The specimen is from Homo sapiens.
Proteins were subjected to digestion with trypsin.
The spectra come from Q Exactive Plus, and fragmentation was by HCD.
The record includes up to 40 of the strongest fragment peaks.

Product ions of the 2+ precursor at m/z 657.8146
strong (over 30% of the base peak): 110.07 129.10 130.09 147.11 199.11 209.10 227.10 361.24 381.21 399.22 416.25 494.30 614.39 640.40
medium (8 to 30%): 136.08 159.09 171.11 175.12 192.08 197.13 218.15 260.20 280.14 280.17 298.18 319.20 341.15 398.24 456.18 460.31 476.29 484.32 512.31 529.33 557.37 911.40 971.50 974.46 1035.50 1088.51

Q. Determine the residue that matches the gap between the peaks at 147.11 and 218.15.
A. Spacing 71.04 -> alanine (A), residue mass 71.04.

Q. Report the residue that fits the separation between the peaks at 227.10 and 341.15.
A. A gap of 114.05 fits asparagine (N), residue mass 114.04.

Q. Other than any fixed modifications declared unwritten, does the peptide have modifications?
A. No.

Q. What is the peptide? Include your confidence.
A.
  PENDNSELPTAK: secure

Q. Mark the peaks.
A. y1-H2O (129.10) | y1-NH3 (130.09) | y1 (147.11) | a2 (199.11) | y2 (218.15) | b2 (227.10) | y3 (319.20) | b3 (341.15) | y4-H2O (398.24) | y4-NH3 (399.22) | y4 (416.25) | b4 (456.18) | y5-NH3 (512.31) | y5 (529.33) | y9 (974.46) | y10 (1088.51)

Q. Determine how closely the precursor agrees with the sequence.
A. Compared with the calculated m/z (657.8122), the error amounts to +3.6 ppm.

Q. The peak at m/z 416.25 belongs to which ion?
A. That's y4 at m/z 416.25, in other words the last 4 residues (PTAK), charge 1+.